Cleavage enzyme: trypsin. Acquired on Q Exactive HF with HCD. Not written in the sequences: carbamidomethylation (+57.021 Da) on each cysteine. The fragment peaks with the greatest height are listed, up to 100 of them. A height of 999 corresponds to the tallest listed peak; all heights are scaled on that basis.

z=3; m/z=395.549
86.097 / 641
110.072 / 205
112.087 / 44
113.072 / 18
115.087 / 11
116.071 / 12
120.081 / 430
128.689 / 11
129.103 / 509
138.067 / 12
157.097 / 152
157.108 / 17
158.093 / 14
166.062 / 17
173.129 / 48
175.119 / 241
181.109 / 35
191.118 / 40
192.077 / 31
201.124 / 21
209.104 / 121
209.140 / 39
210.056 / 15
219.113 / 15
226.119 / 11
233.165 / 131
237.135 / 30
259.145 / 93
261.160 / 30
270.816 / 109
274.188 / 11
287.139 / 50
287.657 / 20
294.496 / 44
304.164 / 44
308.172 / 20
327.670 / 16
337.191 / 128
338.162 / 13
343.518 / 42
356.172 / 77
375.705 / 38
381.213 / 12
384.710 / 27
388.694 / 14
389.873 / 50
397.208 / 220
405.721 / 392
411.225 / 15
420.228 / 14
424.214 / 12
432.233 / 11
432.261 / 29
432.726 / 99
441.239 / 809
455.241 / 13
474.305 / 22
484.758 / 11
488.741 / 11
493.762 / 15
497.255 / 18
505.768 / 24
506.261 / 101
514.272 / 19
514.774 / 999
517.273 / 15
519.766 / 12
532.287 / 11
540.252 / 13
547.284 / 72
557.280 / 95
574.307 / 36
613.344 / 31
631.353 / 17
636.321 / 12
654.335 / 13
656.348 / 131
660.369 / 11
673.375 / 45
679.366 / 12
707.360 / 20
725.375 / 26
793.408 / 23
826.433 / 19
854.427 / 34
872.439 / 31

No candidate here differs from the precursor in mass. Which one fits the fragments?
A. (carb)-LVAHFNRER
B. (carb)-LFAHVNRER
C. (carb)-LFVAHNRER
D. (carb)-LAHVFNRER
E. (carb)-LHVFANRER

Option: B; peptide: (carb)-LFAHVNRER. b and y ion matches: 9 for A, 12 for B, 9 for C, 9 for D and 9 for E.

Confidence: highly likely
Peak labels:
ion	m/z
imm L/I	86.097
imm H	110.072
imm R-NH3	112.087
imm F	120.081
a(1)	129.103
b(1)	157.097
y(1)-H2O	157.108
y(1)-NH3	158.093
y(1)	175.119
internal AH-CO	181.109
internal FA-CO	191.118
internal AH	209.104
internal HV-CO	209.140
internal FA	219.113
internal HV	237.135
y(6)³⁺	270.816
y(2)-NH3	287.139
y(4)²⁺	287.657
y(7)³⁺	294.496
b(2)	304.164
internal AHV	308.172
y(5)²⁺	337.191
y(8)³⁺	343.518
internal FAH	356.172
precursor-NH3³⁺	389.873
y(6)-NH3²⁺	397.208
y(6)²⁺	405.721
b(7)-H2O²⁺	432.233
b(7)-NH3²⁺	432.726
b(7)²⁺	441.239
internal FAHV	455.241
b(8)-NH3²⁺	497.255
b(8)²⁺	505.768
y(8)-NH3²⁺	506.261
y(8)²⁺	514.774
y(4)-NH3	557.280
y(4)	574.307
y(5)-NH3	656.348
y(5)	673.375
b(6)-H2O	707.360
b(6)	725.375
y(6)-NH3	793.408